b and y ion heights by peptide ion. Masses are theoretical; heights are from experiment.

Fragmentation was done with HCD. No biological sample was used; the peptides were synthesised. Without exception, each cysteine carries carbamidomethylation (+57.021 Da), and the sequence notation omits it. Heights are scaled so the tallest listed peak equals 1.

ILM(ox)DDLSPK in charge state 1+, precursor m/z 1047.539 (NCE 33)
147.113: 0.113 = y1; 227.175: 0.175 = b2
244.166: 0.762 = y2; 331.198: 1.000 = y3
374.211: 0.171 = b3; 444.282: 0.507 = y4
489.238: 0.121 = b4; 559.309: 0.391 = y5
604.265: 0.619 = b5; 674.336: 0.195 = y6
717.349: 0.147 = b6; 804.381: 0.177 = b7
821.371: 0.090 = y7; 934.455: 0.077 = y8

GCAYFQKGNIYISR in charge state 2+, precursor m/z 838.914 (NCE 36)
175.119: 0.164 = y1; 218.059: 0.417 = b2
262.151: 0.161 = y2; 289.096: 0.784 = b3
375.235: 0.117 = y3; 452.160: 0.100 = b4
475.775: 0.056 = y8++; 538.298: 0.243 = y4
539.804: 0.007 = y9++; 599.228: 0.036 = b5
613.338: 0.046 = y10++; 651.382: 0.103 = y5
694.870: 0.033 = y11++; 730.388: 0.026 = y12++
765.425: 0.117 = y6; 810.404: 0.007 = y13++
822.447: 1.000 = y7; 912.403: 0.014 = b8
950.542: 0.669 = y8; 1026.446: 0.020 = b9
1078.600: 0.539 = y9; 1139.530: 0.008 = b10
1225.669: 0.524 = y10; 1388.732: 0.133 = y11
1459.769: 0.081 = y12

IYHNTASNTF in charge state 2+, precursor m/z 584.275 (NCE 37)
166.086: 1.000 = y1; 267.134: 0.511 = y2
315.156: 0.059 = b5++; 414.214: 0.618 = b3
528.257: 0.246 = b4; 629.304: 0.230 = b5
700.341: 0.222 = b6; 787.373: 0.201 = b7
901.416: 0.067 = b8

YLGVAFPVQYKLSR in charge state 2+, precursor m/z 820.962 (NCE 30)
175.119: 0.019 = y1; 262.151: 0.029 = y2
277.155: 0.234 = b2; 334.176: 0.358 = b3
375.235: 0.024 = y3; 433.245: 0.068 = b4
447.264: 0.008 = y7++; 495.790: 0.192 = y8++
503.330: 0.037 = y4; 504.282: 0.061 = b5
569.324: 0.132 = y9++; 604.843: 0.060 = y10++
651.350: 0.038 = b6; 654.377: 0.032 = y11++
666.393: 0.057 = y5; 682.888: 0.138 = y12++
739.430: 0.045 = y13++; 794.452: 0.057 = y6
893.520: 0.049 = y7; 975.530: 0.003 = b9
990.573: 1.000 = y8; 1137.641: 0.371 = y9
1208.679: 0.480 = y10; 1307.747: 0.027 = y11
1364.769: 0.216 = y12; 1379.772: 0.005 = b12
1477.853: 0.006 = y13

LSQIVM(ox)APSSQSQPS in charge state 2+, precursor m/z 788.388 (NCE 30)
106.050: 0.017 = y1; 203.103: 1.000 = y2
329.182: 0.137 = b3; 331.161: 0.018 = y3
442.266: 0.102 = b4; 541.334: 0.053 = b5
688.370: 0.060 = b6; 759.407: 0.130 = b7
817.369: 0.119 = y8; 888.406: 0.037 = y9
1158.582: 0.019 = b11; 1245.614: 0.017 = b12
1373.673: 0.030 = b13

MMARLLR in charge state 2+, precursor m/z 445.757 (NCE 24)
175.119: 1.000 = y1; 263.088: 0.290 = b2
314.716: 0.113 = y5++; 401.287: 0.163 = y3
490.226: 0.060 = b4; 603.311: 0.112 = b5
628.425: 0.089 = y5; 716.395: 0.913 = b6
759.466: 0.057 = y6

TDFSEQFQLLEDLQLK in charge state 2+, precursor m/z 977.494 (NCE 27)
147.113: 0.135 = y1; 217.082: 0.289 = b2
260.197: 0.231 = y2; 364.150: 0.340 = b3
388.255: 0.228 = y3; 451.182: 0.183 = b4
501.340: 0.224 = y4; 580.225: 0.178 = b5
616.366: 0.421 = y5; 708.284: 0.254 = b6
745.409: 0.694 = y6; 855.352: 0.262 = b7
858.493: 0.905 = y7; 869.457: 0.102 = y14++
971.577: 0.770 = y8; 983.411: 0.163 = b8
1096.495: 0.228 = b9; 1099.636: 0.740 = y9
1209.579: 0.103 = b10; 1246.704: 1.000 = y10
1338.621: 0.024 = b11; 1374.763: 0.552 = y11
1453.648: 0.027 = b12; 1503.805: 0.229 = y12
1590.837: 0.255 = y13; 1694.791: 0.024 = b14
1737.906: 0.025 = y14; 1807.875: 0.018 = b15

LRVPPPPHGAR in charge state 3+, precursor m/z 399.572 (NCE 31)
175.119: 0.085 = y1; 185.134: 0.035 = b3++
220.622: 0.022 = y4++; 233.660: 0.464 = b4++
246.156: 0.011 = y2; 269.148: 0.028 = y5++
270.192: 0.083 = b2; 282.187: 0.219 = b5++
303.178: 0.157 = y3; 317.675: 0.034 = y6++
330.713: 0.062 = b6++; 366.201: 0.020 = y7++
369.261: 1.000 = b3; 379.240: 0.003 = b7++
414.727: 0.009 = y8++; 440.236: 0.261 = y4
466.314: 0.126 = b4; 537.289: 0.720 = y5
563.366: 0.026 = b5; 634.342: 0.214 = y6
660.419: 0.012 = b6; 731.395: 0.034 = y7

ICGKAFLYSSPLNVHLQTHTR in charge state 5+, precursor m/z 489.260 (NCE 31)
175.119: 0.101 = y1; 207.116: 0.045 = y3++
274.122: 0.138 = b2; 276.167: 0.062 = y2
298.163: 0.024 = y7+++; 331.186: 0.024 = y8+++
339.176: 0.059 = b6++; 369.200: 0.026 = y9+++
378.212: 0.050 = y6++; 395.718: 0.027 = b7++
406.895: 0.022 = y10+++; 413.226: 0.089 = y3
439.246: 0.873 = y11+++; 446.741: 0.315 = y7++
459.238: 0.045 = b4; 468.257: 0.184 = y12+++
477.249: 0.093 = b8++; 496.275: 0.137 = y8++
497.267: 0.037 = y13+++; 514.273: 0.168 = y4
520.765: 0.032 = b9++; 530.276: 0.078 = b5
553.297: 0.457 = y9++; 563.292: 0.031 = b15+++
609.839: 0.334 = y10++; 642.332: 0.266 = y5
658.365: 1.000 = y11++; 677.344: 0.360 = b6
677.356: 0.360 = b18+++; 701.881: 0.277 = y12++
745.397: 0.326 = y13++; 755.416: 0.243 = y6
790.428: 0.109 = b7; 826.929: 0.049 = y14++
892.475: 0.235 = y7; 991.543: 0.062 = y8
992.524: 0.045 = y17++; 1105.586: 0.067 = y9

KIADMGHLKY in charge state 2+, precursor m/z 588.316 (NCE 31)
182.081: 0.091 = y1; 242.186: 0.451 = b2
310.176: 0.759 = y2; 313.223: 0.077 = b3
374.694: 0.009 = y6++; 377.189: 0.354 = b7++
423.260: 0.153 = y3; 428.250: 0.178 = b4
433.731: 0.108 = b8++; 467.726: 0.029 = y8++
497.779: 0.579 = b9++; 524.268: 0.032 = y9++
559.291: 0.045 = b5; 560.319: 0.101 = y4
616.312: 0.069 = b6; 617.341: 0.132 = y5
748.381: 0.336 = y6; 753.371: 0.727 = b7
863.408: 0.174 = y7; 866.455: 0.551 = b8
934.445: 1.000 = y8; 994.550: 0.010 = b9
1047.529: 0.366 = y9